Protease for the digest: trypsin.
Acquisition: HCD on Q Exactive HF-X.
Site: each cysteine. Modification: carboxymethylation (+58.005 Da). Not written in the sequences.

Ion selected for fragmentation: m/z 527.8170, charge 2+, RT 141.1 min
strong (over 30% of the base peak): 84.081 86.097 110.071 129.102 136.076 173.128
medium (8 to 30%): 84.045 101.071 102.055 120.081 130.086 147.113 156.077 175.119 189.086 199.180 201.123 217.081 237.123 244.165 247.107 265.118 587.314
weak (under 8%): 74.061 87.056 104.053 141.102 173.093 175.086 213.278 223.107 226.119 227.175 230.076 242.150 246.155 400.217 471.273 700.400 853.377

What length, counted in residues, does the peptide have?
A total of 10 residues.

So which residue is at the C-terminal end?
Lysine (K)

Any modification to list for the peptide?
Nope.

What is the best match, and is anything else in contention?
- ILQLGPQGTK [very high]

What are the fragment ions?
- imm. L/I, 86.097
- y1-H2O, 129.102
- imm. K-NH3, 84.081
- a2, 199.180
- imm. Q, 101.071
- imm. Q-NH3, 84.045
- y1, 147.113
- y6, 587.314
- y1-NH3, 130.086
- y7, 700.400
- imm. T, 74.061
- b2, 227.175
- y9++, 471.273

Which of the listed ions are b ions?
b2.

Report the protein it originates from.
Ankyrin 3 (ANK3, F6REG7, Callithrix jacchus), residues 944 to 953.

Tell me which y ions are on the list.
y1, y6, y7 and y9.

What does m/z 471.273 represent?
The peak at m/z 471.273 is assigned to y9++, which represents the last 9 residues (LQLGPQGTK), charge 2+.